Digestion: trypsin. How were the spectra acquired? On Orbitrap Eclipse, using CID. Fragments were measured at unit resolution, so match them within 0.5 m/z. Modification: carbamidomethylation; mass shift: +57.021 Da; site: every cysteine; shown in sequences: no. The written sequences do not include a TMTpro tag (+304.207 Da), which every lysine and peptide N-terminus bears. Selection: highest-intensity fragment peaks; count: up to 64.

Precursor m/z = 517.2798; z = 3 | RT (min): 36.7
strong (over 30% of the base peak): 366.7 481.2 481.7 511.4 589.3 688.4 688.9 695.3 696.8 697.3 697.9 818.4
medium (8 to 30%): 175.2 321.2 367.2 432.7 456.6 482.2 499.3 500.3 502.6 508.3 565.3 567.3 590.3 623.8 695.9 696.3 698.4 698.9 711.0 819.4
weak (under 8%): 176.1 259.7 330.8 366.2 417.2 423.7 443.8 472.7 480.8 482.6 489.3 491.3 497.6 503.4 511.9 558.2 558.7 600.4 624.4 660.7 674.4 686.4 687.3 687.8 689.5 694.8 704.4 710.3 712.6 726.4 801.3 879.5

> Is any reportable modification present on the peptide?
The answer is no.

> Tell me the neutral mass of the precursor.
It is 1548.818 Da, since (m/z − 1.00728) × 3 gives that value.

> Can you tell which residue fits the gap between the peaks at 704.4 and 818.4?
A residue mass of 114.0, that of asparagine (N), matches the observed gap of 114.0.

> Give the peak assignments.
175.2	y1
417.2	y3
704.4	y6
818.4	y7
366.7	b4++
423.7	b5++
481.2	b6++
567.3	b8++
623.8	b9++
688.4	b10++
600.4	b3-NH3
589.3	y5 or a3
511.4	precursor-H2O+++
819.4	y7 M+1

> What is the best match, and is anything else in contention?
- GRVDNDATLER 0.99

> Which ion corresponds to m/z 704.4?
The identity of the m/z 704.4 peak is y6: the last 6 residues (DATLER), charge 1+.

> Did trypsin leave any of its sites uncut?
Missed sites: 1, after R2.